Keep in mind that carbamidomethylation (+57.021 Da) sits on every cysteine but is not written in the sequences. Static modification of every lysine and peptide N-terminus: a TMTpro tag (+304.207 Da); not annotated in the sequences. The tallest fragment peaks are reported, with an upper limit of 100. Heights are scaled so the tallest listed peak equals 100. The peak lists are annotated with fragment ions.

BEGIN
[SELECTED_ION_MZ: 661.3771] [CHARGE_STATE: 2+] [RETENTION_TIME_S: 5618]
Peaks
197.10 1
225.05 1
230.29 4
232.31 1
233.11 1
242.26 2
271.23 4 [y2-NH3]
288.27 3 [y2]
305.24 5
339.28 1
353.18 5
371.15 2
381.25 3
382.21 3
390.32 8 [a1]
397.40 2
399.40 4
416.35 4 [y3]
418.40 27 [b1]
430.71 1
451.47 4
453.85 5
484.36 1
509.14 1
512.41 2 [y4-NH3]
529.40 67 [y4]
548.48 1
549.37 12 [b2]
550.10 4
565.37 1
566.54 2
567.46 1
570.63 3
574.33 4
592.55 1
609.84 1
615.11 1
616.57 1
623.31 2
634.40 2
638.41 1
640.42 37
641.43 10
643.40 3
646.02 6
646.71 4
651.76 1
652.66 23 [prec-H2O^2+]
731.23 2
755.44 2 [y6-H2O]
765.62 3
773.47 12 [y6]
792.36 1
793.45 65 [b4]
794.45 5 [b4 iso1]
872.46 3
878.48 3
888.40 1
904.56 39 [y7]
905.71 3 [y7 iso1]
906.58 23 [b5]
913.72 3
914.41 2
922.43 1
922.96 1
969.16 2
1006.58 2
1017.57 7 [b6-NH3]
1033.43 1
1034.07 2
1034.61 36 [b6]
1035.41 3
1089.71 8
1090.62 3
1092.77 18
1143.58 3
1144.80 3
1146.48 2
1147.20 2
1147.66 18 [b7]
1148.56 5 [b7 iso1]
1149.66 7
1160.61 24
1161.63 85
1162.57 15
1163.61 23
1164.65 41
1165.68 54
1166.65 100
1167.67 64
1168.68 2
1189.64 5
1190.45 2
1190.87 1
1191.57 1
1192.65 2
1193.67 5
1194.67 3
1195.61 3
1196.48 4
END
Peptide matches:
1. LMDELQLR (99%)
Modified residues: only the fixed ones | Theoretical neutral mass: 1320.7396 Da | Intensity explained: 36% | Bond coverage: 6 of 7 | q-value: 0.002

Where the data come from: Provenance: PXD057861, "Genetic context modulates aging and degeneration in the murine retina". The biological source of the sample is Mus musculus. The protease used was trypsin. The mass spectrometer used was Orbitrap Eclipse, with CID as the fragmentation method. MS2 resolution: low (0.5 m/z tolerance).